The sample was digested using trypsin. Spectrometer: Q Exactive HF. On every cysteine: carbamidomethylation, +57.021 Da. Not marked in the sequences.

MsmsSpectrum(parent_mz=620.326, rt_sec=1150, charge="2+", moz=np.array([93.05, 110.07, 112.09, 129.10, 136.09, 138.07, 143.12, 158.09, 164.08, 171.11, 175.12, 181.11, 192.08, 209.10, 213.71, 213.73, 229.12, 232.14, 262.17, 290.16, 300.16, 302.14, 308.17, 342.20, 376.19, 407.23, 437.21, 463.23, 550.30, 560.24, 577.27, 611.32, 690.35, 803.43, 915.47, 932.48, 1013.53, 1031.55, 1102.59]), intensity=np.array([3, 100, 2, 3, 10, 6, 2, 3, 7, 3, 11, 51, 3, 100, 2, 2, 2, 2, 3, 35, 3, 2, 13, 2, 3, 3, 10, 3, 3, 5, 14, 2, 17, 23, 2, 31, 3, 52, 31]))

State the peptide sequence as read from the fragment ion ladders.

From precursor m/z 620.326 and charge 2+, the neutral mass comes to 1238.637 Da.

Take water plus a proton (19.018) as the start and read the y series from the C-terminus:
y1 175.12: +156.10 = R
y2 232.14: +57.02 = G
y4 376.19: +144.05 = possibly G + S (order not shown)
y5 463.23: +87.04 = S
y6 577.27: +114.04 = N
y7 690.35: +113.08 = L/I
y8 803.43: +113.08 = L/I
y9 932.48: +129.05 = E
y10 1031.55: +99.07 = V
y11 1102.59: +71.04 = A
MH+ - last y ion: 137.05 = H

Beginning at a proton (1.007), read the b ions from the N-terminus:
b2 209.10: +208.09 = possibly A + H (order not shown)
b3 308.17: +99.07 = V
b4 437.21: +129.04 = E
b5 550.30: +113.09 = L/I

That gives HAVELLNS{144.05}GR; these steps do not settle the rest. L = Leu or Ile.

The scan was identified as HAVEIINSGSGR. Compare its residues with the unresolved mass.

144.05 = GS (calculated 144.053)
The whole peptide comes to 1238.637 Da, against 1238.637 measured.

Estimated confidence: almost certain, 99%
Fragment annotation:
110.07  imm(H)
112.09  imm(R-NH3)
143.12  int AV-CO
158.09  y1-NH3
171.11  int AV
175.12  y1
181.11  a2
209.10  b2
229.12  int VE
232.14  y2
290.16  b3-H2O
300.16  int AVE
302.14  y3-NH3
308.17  b3
342.20  int VEI
376.19  y4
437.21  b4
463.23  y5
550.30  b5
560.24  y6-NH3
577.27  y6
611.32  prec-H2O^2+
690.35  y7
803.43  y8
932.48  y9
1013.53  y10-H2O
1031.55  y10
1102.59  y11